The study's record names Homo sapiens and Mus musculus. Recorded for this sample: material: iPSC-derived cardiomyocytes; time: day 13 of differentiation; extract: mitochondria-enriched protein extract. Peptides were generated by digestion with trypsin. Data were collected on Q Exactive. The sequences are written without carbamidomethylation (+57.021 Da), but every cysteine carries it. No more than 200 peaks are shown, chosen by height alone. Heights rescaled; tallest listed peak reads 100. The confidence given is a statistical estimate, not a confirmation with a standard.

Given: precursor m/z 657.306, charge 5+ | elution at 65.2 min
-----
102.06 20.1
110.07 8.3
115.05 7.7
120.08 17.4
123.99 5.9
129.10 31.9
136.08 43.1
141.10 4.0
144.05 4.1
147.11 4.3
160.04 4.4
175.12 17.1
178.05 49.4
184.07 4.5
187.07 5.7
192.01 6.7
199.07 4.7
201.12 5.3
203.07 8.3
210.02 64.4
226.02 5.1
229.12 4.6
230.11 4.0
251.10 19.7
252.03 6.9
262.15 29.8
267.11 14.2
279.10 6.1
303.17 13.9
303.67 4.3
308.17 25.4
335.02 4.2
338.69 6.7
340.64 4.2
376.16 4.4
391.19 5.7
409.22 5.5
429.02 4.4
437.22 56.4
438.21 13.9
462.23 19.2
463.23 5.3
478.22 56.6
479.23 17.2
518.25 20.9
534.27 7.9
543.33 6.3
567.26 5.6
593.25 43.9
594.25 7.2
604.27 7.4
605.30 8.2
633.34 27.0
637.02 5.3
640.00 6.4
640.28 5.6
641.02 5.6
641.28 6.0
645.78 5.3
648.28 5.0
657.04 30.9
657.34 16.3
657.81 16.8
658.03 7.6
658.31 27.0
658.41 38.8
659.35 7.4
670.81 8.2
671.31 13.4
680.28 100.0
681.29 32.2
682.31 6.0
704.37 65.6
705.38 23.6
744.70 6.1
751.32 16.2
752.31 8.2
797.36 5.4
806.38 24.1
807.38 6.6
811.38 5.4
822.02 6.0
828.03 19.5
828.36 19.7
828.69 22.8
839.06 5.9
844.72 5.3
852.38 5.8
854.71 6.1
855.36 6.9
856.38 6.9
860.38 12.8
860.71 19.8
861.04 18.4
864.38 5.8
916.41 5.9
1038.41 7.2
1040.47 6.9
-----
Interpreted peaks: 175.12: y1 +R | 262.15: y2 +S | 391.19: y3 +E | 478.22: y4 +S | 593.25: y5 +D | 680.28: y6 +S | 340.64: y6++ | 751.32: y7 +A | 376.16: y7++ | 852.38: y8 +T | 828.03: y23+++ | 860.38: y24+++ +P | 308.17: b3 +VAH | 437.22: b4 +E | 534.27: b5 +P | 633.34: b6 +V | 704.37: b7 +A | 916.41: b17++ | 844.72: b24+++ | 409.22: a4 | 187.07: int. GE | 203.07: int. SD | 267.11: int. HE | 463.23: int. HEPV | 102.06: immonium E | 110.07: immonium H | 438.21: b4 isotope | 479.23: y4 isotope | 594.25: y5 isotope | 681.29: y6 isotope | 705.38: b7 isotope | 828.36: y23+++ isotope | 828.69: y23+++ 2nd isotope | 860.71: y24+++ isotope | 861.04: y24+++ 2nd isotope
Best hit: VAHEPVAPPEDKESESEAKVDGETASDSESR (90%)
Mods: none
Molecular formula: C134H212N38O58
Matched intensity: 51%
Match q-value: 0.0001
Protein: Phosphatidate cytidylyltransferase 2 (CDS2, O95674)
Protein positions: 8-38
Neutral mass: 3281.494 Da
Order not shown by the fragments: V1-H3, P9-E17, A18-E23